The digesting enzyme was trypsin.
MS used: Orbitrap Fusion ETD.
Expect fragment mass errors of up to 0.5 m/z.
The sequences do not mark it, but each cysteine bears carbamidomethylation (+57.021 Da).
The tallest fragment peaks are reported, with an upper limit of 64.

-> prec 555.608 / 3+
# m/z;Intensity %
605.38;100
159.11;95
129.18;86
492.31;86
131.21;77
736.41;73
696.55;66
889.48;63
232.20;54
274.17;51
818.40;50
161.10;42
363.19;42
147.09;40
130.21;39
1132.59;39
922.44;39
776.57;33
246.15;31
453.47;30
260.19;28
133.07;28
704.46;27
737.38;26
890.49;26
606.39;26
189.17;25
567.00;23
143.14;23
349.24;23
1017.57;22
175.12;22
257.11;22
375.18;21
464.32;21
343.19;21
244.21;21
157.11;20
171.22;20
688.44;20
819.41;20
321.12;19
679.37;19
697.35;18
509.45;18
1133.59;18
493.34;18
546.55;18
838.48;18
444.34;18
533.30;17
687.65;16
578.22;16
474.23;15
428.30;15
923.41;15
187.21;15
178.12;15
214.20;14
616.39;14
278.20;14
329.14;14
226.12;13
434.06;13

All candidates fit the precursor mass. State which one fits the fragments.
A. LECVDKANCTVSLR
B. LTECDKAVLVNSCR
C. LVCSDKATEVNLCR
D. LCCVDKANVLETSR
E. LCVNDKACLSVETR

Selected: D, LCCVDKANVLETSR.

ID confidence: 0.99
Assignments:
175.12: y1+
363.19: y3+
492.31: y4+
605.38: y5+
704.46: y6+
818.40: y7+
889.48: y8+
1017.57: y9+
509.45: y9++
1132.59: y10+
567.00: y10++
616.39: y11++
696.55: y12++
776.57: y13++
274.17: b2+
434.06: b3+
533.30: b4+
157.11: y1-H2O+
244.21: y2-H2O+
474.23: y4-H2O+
246.15: a2+
493.34: y4+ iso1
606.39: y5+ iso1
819.41: y7+ iso1
890.49: y8+ iso1
1133.59: y10+ iso1